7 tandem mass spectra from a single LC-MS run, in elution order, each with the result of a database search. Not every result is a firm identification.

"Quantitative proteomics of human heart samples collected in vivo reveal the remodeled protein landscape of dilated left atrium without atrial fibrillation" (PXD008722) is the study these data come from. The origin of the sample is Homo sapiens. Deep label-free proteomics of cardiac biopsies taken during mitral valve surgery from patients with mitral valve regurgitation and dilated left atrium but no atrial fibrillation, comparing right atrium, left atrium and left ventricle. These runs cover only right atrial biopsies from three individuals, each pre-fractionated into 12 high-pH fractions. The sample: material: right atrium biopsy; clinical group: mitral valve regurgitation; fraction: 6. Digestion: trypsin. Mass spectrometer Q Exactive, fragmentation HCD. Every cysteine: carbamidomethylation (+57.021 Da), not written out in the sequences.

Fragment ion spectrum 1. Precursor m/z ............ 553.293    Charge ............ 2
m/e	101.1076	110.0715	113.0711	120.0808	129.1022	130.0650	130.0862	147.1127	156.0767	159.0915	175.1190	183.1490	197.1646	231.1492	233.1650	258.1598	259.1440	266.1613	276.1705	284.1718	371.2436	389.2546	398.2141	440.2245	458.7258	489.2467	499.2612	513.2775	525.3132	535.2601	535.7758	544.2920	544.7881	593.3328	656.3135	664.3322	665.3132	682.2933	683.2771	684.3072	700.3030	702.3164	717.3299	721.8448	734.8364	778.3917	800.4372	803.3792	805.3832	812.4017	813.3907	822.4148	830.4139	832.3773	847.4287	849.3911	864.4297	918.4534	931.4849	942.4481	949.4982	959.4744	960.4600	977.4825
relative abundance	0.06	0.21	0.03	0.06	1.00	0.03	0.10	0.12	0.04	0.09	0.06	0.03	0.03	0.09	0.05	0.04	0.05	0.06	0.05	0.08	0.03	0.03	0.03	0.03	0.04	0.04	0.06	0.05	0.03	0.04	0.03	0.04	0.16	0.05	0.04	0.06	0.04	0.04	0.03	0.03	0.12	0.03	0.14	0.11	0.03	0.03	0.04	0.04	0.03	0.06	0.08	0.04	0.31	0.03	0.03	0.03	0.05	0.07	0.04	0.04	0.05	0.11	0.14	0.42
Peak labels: -
Proposed peptide: none found
Precursor neutral mass: 1104.571 Da

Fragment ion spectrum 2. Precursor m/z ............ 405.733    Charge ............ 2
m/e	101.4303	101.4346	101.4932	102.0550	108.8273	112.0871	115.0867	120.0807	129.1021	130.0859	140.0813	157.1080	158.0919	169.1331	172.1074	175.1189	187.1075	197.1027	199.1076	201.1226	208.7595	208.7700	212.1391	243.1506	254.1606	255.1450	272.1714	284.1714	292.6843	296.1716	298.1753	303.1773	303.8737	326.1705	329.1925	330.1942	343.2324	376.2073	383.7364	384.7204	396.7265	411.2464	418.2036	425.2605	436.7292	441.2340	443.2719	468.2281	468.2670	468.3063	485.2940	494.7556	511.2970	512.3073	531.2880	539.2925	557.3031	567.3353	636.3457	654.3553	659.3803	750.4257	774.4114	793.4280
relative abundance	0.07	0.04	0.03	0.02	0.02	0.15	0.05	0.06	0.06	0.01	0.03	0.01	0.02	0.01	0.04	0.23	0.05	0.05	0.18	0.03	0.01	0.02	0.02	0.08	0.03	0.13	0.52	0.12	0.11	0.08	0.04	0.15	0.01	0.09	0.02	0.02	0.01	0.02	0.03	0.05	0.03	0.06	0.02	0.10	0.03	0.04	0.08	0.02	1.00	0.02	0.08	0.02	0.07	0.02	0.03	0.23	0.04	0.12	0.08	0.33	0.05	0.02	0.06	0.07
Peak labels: -
Proposed peptide: no peptide assigned
Precursor neutral mass: 809.451 Da

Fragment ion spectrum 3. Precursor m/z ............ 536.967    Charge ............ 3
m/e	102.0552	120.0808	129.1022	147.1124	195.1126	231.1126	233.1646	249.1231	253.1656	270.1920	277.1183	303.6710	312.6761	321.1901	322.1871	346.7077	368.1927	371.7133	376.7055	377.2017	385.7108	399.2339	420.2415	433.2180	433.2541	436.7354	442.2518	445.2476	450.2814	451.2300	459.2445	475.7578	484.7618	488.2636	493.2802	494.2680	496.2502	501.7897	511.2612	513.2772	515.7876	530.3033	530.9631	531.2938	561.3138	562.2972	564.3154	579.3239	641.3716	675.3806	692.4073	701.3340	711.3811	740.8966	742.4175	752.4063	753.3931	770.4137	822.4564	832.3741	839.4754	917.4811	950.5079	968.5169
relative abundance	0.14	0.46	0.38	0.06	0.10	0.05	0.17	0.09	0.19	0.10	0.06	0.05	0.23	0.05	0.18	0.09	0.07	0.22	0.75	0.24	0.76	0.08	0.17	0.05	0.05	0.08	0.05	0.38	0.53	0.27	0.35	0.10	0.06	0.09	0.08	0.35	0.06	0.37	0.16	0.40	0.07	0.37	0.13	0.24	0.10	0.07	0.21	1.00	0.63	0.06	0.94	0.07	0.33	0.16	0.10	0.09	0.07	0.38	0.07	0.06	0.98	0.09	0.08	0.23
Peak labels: -
Proposed peptide: no confident match
Precursor neutral mass: 1607.879 Da

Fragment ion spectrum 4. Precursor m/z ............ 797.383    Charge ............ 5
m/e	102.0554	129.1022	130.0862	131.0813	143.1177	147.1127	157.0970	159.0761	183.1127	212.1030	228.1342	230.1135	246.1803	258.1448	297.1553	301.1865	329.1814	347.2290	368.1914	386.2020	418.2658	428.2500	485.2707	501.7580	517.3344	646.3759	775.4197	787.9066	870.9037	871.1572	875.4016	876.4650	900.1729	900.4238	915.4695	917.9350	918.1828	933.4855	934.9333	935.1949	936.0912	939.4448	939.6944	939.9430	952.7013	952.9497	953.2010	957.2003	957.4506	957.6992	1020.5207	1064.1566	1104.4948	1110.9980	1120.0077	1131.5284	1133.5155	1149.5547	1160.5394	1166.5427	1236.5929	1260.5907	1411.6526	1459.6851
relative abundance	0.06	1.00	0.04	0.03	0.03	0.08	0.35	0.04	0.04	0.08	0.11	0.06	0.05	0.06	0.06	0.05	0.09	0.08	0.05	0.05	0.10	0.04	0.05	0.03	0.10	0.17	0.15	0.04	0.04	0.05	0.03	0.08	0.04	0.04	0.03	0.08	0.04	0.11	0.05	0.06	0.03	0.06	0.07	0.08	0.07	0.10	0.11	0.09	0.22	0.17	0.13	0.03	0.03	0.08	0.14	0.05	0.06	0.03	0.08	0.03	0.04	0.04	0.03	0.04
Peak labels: -
Proposed peptide: none found
Precursor neutral mass: 3981.879 Da

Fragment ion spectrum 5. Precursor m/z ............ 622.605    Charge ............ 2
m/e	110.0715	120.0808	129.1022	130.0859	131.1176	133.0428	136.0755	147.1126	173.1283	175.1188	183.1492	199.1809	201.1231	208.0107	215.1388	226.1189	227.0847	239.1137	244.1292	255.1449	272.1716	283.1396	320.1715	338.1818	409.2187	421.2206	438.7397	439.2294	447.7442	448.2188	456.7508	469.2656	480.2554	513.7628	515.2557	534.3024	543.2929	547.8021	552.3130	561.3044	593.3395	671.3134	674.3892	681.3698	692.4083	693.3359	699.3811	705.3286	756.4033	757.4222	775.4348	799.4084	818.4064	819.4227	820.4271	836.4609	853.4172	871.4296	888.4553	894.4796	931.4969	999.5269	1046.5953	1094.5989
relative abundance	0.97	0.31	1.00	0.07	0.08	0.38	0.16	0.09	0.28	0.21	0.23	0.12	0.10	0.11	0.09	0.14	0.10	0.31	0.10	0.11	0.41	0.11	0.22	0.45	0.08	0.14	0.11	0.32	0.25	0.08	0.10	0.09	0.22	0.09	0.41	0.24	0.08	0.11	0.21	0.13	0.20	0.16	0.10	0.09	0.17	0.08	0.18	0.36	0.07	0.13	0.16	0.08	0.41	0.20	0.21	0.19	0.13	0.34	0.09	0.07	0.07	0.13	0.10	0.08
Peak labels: -
Proposed peptide: no confident match
Precursor neutral mass: 1243.195 Da

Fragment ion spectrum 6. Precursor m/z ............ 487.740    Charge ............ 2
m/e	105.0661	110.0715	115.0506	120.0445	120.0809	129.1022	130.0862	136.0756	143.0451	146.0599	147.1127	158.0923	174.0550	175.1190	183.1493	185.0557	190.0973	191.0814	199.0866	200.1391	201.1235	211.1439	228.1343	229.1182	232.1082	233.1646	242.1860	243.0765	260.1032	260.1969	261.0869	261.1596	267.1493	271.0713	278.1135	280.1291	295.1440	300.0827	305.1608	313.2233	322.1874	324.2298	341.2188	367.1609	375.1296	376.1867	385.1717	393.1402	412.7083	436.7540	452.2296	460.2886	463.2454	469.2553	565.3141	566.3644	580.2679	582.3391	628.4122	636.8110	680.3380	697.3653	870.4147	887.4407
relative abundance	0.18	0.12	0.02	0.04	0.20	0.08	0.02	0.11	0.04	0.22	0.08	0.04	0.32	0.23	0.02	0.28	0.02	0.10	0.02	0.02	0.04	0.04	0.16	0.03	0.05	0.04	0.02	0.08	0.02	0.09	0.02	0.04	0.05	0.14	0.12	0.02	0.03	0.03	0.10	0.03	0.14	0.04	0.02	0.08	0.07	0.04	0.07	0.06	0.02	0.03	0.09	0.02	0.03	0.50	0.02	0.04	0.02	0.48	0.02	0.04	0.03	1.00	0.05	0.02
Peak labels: -
Proposed peptide: unknown
Precursor neutral mass: 973.465 Da

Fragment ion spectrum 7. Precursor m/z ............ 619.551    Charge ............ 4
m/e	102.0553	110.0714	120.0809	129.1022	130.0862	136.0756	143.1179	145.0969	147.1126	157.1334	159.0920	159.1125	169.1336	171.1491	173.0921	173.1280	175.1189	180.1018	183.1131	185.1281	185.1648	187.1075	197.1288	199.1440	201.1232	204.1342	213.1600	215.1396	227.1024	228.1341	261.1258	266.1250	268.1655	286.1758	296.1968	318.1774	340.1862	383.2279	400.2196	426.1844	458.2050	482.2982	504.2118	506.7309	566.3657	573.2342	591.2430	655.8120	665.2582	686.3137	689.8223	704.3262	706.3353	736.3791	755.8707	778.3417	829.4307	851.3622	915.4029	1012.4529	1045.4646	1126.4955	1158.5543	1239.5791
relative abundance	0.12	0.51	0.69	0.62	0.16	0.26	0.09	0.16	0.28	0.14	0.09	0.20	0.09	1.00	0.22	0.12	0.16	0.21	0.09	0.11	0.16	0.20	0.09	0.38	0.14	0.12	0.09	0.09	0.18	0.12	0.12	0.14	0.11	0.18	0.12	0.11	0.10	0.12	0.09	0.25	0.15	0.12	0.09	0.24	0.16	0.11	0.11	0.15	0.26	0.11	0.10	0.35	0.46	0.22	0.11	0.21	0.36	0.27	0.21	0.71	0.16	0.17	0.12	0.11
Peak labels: -
Proposed peptide: no reliable match
Precursor neutral mass: 2474.175 Da